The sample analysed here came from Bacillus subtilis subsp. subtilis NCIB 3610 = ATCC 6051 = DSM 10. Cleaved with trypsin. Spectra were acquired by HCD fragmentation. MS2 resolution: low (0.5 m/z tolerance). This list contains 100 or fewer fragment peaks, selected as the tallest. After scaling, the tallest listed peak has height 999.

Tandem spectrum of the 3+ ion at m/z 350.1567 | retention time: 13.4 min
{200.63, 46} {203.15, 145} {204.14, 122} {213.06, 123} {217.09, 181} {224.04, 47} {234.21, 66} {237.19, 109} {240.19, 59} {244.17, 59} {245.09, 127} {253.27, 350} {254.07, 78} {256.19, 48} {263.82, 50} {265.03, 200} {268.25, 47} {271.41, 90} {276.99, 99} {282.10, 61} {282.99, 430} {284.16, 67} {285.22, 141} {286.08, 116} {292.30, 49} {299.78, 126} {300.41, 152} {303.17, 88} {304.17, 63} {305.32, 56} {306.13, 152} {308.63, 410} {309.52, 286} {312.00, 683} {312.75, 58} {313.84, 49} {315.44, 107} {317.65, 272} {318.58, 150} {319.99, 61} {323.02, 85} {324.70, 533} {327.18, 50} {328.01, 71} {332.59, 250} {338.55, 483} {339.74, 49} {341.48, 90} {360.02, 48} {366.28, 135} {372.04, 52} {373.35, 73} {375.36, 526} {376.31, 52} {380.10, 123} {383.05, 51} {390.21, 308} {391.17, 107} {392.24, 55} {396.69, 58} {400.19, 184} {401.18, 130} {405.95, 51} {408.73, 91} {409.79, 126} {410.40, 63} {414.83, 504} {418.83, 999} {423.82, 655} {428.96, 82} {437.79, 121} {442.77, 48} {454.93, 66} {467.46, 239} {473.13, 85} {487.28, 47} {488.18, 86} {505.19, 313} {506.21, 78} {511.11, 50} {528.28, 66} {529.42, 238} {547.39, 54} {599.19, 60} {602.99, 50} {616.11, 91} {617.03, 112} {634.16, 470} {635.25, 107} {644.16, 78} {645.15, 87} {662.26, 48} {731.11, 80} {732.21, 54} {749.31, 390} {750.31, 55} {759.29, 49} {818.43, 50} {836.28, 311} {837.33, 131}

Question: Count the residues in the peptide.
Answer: Peptide length = 9 residues.

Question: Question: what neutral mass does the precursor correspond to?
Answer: 1047.448 Da, the result of (m/z minus 1.00728) times 3.

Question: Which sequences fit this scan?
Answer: DPSDEDRKS
Match confidence: near certain

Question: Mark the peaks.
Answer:
* 213.06 = b2
* 217.09 = y2-NH3
* 253.27 = y4 2+
* 312.00 = y8 3+
* 317.65 = y5 2+
* 375.36 = y6 2+
* 390.21 = y3
* 391.17 = y3 isotope
* 418.83 = y7 2+
* 467.46 = y8 2+
* 488.18 = y4-NH3
* 505.19 = y4
* 506.21 = y4 isotope
* 634.16 = y5
* 635.25 = y5 isotope
* 749.31 = y6
* 750.31 = y6 isotope
* 836.28 = y7
* 837.33 = y7 isotope

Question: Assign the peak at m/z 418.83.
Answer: For m/z 418.83, the assignment is y7 2+: the last 7 residues (SDEDRKS), charge 2+.

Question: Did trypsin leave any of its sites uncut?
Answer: Uncut after R7 and K8; total 2.

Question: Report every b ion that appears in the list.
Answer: b2.

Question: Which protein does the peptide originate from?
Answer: Flotillin-like protein FloA (floA, P54466), residues 323 to 331.